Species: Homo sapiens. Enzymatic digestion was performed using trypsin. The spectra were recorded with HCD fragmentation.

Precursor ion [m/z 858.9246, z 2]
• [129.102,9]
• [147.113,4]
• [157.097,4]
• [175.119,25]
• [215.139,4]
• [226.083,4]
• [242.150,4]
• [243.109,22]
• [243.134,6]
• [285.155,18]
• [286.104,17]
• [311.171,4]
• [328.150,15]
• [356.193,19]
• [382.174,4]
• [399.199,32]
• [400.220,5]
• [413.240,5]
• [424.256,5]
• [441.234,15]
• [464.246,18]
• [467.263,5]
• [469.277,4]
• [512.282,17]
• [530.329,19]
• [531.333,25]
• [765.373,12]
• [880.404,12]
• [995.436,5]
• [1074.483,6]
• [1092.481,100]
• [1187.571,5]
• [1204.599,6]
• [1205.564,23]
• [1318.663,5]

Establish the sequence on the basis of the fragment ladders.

A precursor at m/z 858.9246 with charge 2+ means a neutral mass of 1715.835 Da.

y series | from C-terminus | start H2O + H+ (19.018):
y1 175.119: +156.101 = R
y(n) 464.246: +289.127 = a stretch of undetermined residues
y(n) 765.373: +301.127 = a stretch of undetermined residues
y(n) 880.404: +115.031 = D
y(n) 995.436: +115.032 = D
y(n) 1092.481: +97.045 = P
y(n) 1205.564: +113.083 = L/I
From the end of the y ladder to the whole peptide (MH+): 511.28 = a stretch of undetermined residues

b series, reading in from the N-terminus, initial value a proton (1.007):
b(n) 157.097: +156.090 = a gap, perhaps R, or G + V
b(n) 285.155: +128.058 = Q
b(n) 399.199: +114.044 = N
b(n) 512.282: +113.083 = L/I

What the steps support is <gap 156.090>QNLLPDD<gap 301.127><gap 289.127>R; they leave the rest open. Any L could be I.

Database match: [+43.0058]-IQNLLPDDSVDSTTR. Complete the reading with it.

Gap 156.090 -> [+43.0058]-I (156.090)
Gap 301.127 -> SVD (301.127)
Gap 289.127 -> STT (289.127)
Whole peptide: calculated 1715.833 Da, measured 1715.835.

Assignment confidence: confident, 99%
Assigned peaks: y10 = 1092.481; b3 = 399.199; y1 = 175.119; y11 = 1205.564; QN internal = 243.109; QNL internal = 356.193; y4 = 464.246; b2 = 285.155; b4 = 512.282; y7 = 765.373; y8 = 880.404; a1 = 129.102; y9 = 995.436; b3-NH3 = 382.174; QNLL internal = 469.277; b1 = 157.097